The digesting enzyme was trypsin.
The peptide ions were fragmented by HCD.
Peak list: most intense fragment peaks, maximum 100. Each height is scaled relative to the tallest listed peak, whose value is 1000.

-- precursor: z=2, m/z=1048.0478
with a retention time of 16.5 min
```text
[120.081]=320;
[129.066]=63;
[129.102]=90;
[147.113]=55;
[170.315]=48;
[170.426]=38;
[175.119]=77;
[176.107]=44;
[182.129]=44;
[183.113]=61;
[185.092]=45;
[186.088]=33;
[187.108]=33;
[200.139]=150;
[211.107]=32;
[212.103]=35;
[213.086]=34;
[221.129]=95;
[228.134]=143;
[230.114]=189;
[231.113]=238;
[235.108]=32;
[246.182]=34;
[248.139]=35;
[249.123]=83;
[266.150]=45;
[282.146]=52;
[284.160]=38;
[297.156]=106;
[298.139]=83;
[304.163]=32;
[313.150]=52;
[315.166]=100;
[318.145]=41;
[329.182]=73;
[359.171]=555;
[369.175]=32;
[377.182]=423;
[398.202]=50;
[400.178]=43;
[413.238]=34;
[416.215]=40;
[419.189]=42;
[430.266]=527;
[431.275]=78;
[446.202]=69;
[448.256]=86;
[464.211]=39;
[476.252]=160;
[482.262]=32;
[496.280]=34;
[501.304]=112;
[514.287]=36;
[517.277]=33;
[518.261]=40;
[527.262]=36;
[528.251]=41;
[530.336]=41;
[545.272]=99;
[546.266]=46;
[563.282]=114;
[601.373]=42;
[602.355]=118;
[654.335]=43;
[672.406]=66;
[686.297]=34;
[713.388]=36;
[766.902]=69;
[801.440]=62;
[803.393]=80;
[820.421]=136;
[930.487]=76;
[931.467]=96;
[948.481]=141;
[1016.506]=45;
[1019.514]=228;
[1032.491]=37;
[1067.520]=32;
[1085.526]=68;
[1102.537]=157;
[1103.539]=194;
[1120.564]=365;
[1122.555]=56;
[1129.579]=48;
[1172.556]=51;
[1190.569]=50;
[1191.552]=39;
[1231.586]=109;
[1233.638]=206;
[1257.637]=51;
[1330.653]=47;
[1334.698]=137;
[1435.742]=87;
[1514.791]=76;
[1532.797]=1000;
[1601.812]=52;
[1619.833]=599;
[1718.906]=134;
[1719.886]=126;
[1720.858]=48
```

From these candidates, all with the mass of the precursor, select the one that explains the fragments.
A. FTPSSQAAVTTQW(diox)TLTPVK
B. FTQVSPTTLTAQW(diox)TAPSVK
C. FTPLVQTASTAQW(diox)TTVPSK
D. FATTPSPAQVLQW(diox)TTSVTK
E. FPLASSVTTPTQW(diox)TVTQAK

Pick B, FTQVSPTTLTAQW(diox)TAPSVK.

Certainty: good
Fragment assignments: imm F (120.081) | y1-H2O (129.102) | y1 (147.113) | int SP (185.092) | int VS (187.108) | int QV-CO (200.139) | int TQ-H2O (212.103) | a2 (221.129) | int QV (228.134) | int TQ (230.114) | b2-H2O (231.113) | y2 (246.182) | b2 (249.123) | int VSP-H2O (266.150) | int VSP (284.160) | int QVS-H2O (297.156) | int QVS (315.166) | int TQV (329.182) | b3-H2O (359.171) | b3 (377.182) | y4-NH3 (413.238) | int TQVS (416.215) | y4 (430.266) | a4 (448.256) | b4 (476.252) | y5 (501.304) | int PTTLT (514.287) | b5-H2O (545.272) | b5 (563.282) | y6 (602.355) | y14²⁺ (766.902) | y7-NH3 (803.393) | y7 (820.421) | y8 (948.481) | y9 (1019.514) | y10-NH3 (1103.539) | y10 (1120.564) | y11 (1233.638) | b12-H2O (1257.637) | y12 (1334.698) | y13 (1435.742) | y14-H2O (1514.791) | y14 (1532.797) | y15-H2O (1601.812) | y15 (1619.833) | y16 (1718.906)